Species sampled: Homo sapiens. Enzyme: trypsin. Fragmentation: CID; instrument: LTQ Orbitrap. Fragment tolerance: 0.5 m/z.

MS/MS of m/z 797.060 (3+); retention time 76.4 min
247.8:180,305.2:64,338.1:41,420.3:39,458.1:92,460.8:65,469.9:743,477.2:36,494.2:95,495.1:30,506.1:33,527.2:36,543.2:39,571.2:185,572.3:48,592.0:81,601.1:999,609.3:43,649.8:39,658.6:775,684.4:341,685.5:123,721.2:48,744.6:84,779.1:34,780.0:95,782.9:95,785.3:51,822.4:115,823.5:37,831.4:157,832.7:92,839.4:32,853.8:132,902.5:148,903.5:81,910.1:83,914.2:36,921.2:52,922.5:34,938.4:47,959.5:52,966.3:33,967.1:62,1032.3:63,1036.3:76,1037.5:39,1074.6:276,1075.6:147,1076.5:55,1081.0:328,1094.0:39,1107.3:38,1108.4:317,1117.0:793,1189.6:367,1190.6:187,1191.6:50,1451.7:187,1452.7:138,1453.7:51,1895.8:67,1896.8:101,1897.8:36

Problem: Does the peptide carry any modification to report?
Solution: Yes. Modification(s): a TMT 6/10/11-plex tag on the N-terminus.

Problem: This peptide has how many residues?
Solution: Length: 18 residues.

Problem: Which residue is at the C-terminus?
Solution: It is arginine (R).

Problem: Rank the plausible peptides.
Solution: [TMT6plex]-PMLIFAGDDFDVTEDYRR (confidence 0.99)

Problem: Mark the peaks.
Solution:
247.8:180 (y3^2),305.2:64 (y4^2),338.1:41 (none),420.3:39 (y6^2),458.1:92 (b2),460.8:65 (none),469.9:743 (y7^2),477.2:36 (y3-NH3),494.2:95 (y3),495.1:30 (y3+i),506.1:33 (none),527.2:36 (y8^2),543.2:39 (none),571.2:185 (b3),572.3:48 (b3+i),592.0:81 (y9-H2O^2),601.1:999 (y9^2),609.3:43 (y4),649.8:39 (none),658.6:775 (y10^2),684.4:341 (b4),685.5:123 (b4+i),721.2:48 (y5-NH3),744.6:84 (y12^2),779.1:34 (none),780.0:95 (y13^2),782.9:95 (none),785.3:51 (none),822.4:115 (y6-NH3),823.5:37 (y6-NH3+i),831.4:157 (b5),832.7:92 (none),839.4:32 (y6),853.8:132 (y14^2),902.5:148 (b6),903.5:81 (b6+i),910.1:83 (y15^2),914.2:36 (none),921.2:52 (none),922.5:34 (none),938.4:47 (y7),959.5:52 (b7),966.3:33 (none),967.1:62 (none),1032.3:63 (none),1036.3:76 (none),1037.5:39 (none),1074.6:276 (b8),1075.6:147 (b8+i),1076.5:55 (none),1081.0:328 (none),1094.0:39 (none),1107.3:38 (none),1108.4:317 (b17^2),1117.0:793 (none),1189.6:367 (b9),1190.6:187 (b9+i),1191.6:50 (none),1451.7:187 (b11),1452.7:138 (b11+i),1453.7:51 (none),1895.8:67 (b15),1896.8:101 (none),1897.8:36 (none)

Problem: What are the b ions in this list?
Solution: b2, b3, b4, b5, b6, b7, b8, b9, b11, b15 and b17.

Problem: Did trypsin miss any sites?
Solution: The chain stayed uncut after R17, which makes 1.

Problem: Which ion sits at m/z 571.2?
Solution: The ion b3 gives the peak at m/z 571.2; it corresponds to the first 3 residues (PML), charge 1+.

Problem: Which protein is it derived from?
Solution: Ribosome production factor 2 homolog (RPF2, Q9H7B2), residues 141 to 158.